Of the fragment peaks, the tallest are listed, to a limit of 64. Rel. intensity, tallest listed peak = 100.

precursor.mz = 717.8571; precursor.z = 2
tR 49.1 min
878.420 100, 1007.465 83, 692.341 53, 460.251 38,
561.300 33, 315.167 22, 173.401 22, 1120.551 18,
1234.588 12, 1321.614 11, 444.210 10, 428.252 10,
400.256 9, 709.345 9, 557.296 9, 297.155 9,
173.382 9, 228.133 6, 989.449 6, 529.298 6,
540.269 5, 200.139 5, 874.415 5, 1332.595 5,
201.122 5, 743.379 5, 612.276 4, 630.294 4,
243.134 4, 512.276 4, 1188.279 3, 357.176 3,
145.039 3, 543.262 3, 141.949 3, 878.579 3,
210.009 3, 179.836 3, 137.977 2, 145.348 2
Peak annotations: y_7 (878.420) | y_8 (1007.465) | y_6 (692.341) | y_4 (460.251) | y_5 (561.300) | b_3 (315.167) | y_9 (1120.551) | y_10 (1234.588) | y_11 (1321.614) | internal-SNLE (444.210) | b_4 (428.252) | a_4 (400.256) | precursor-NH3++ (709.345) | b_5 (557.296) | b_3-H2O (297.155) | internal-NL (228.133) | y_8-H2O (989.449) | a_5 (529.298) | b_5-NH3 (540.269) | internal-NL-CO (200.139) | b_7 (874.415) | b_2 (201.122) | b_6 (743.379) | internal-LE (243.134) | internal-NLE (357.176)
Possible identities:
1. ISNLEWMTPSTR | 99%
Modified residues: none
Elemental formula: C62H99N17O20S
Precursor mass error: +1.6 ppm
Backbone bonds with an ion: 8 of 11
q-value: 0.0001
Taxon: Ferrimicrobium acidiphilum
Order not shown by the fragments: P9-R12

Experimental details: Sample organism: Ferrimicrobium acidiphilum DSM 19497. Proteins were digested with trypsin. MS instrument: Orbitrap Fusion | fragmentation: HCD.